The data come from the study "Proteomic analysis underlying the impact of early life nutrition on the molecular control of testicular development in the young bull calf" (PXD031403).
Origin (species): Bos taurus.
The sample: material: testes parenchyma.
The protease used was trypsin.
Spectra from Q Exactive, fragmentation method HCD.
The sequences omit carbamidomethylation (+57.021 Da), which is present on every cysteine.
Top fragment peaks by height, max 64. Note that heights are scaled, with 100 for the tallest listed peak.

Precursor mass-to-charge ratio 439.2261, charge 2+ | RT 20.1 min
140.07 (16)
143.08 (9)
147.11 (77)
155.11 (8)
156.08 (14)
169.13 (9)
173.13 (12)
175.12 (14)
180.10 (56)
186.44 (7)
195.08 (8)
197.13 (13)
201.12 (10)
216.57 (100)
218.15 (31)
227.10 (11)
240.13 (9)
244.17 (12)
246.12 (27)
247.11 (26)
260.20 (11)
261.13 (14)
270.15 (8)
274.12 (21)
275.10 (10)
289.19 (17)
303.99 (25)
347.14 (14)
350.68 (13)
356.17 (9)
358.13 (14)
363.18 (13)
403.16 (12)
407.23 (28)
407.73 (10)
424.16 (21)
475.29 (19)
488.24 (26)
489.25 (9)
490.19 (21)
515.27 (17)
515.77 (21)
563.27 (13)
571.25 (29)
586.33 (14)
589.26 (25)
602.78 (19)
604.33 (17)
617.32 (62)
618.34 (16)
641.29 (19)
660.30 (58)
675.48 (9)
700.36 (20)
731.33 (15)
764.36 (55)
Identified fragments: y1 147.11 | y2-NH3 201.12 | y2 218.15 | a2 246.12 | b2 274.12 | b3 403.16 | y4 475.29 | y5-H2O 586.33 | y5 604.33 | b5 660.30 | b6 731.33
Ranked matches: {"CLEEKAK": "70%"}
Neutral mass: 876.438 Da